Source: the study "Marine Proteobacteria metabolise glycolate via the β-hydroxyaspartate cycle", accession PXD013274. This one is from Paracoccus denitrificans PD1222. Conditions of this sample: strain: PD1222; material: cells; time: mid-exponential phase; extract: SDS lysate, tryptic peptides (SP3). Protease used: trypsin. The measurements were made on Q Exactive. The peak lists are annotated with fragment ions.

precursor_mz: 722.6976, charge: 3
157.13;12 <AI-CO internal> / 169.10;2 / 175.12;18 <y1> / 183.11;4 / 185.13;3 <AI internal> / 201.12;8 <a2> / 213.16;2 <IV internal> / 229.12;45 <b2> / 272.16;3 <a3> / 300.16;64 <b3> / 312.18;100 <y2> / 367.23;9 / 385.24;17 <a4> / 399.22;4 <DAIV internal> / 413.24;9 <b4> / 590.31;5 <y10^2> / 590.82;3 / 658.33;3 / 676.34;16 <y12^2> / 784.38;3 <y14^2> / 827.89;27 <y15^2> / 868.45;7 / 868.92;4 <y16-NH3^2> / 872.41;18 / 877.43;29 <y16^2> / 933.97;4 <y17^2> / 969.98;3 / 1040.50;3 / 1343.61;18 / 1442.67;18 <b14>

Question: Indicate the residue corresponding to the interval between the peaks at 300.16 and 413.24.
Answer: The match is leucine or isoleucine (L/I): gap 113.08, residue mass 113.08.

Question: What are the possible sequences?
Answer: LDAIVSTDGDSDRPLLADHR
ID confidence: firm, 99%

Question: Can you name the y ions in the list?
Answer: y1, y2, y10, y12, y14, y15, y16 and y17.

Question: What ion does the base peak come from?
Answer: Peak at m/z 312.18, assigned y2: the last 2 residues (HR), charge 1+.

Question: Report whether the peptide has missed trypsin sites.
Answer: It has none.

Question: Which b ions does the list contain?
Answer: b2, b3, b4 and b14.